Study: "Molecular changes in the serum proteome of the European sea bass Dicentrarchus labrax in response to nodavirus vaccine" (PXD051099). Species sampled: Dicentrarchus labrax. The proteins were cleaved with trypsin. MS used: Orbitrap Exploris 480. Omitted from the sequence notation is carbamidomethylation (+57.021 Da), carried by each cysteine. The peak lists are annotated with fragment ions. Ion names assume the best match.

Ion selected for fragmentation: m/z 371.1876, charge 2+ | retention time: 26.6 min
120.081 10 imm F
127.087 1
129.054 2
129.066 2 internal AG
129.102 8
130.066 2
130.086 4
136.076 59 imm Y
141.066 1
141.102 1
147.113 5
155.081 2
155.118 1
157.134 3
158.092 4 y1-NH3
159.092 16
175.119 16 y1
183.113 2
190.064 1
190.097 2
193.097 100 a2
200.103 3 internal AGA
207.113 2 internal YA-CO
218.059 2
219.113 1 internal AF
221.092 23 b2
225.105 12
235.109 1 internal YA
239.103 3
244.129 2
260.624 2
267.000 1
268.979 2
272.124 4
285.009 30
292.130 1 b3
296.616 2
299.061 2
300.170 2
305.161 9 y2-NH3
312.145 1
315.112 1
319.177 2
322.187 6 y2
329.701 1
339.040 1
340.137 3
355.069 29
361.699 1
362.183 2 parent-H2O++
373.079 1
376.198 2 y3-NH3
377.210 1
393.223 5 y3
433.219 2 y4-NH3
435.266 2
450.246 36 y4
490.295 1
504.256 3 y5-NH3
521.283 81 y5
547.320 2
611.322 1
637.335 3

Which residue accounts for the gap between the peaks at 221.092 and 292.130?
Peak-to-peak difference 71.038; matches alanine (A), residue mass 71.037.

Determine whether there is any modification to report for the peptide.
None to report.

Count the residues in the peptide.
7 residues in total.

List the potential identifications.
GYAGAFR
Certainty: very high

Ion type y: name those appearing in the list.
y1, y2, y3, y4 and y5.

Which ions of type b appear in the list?
b2 and b3.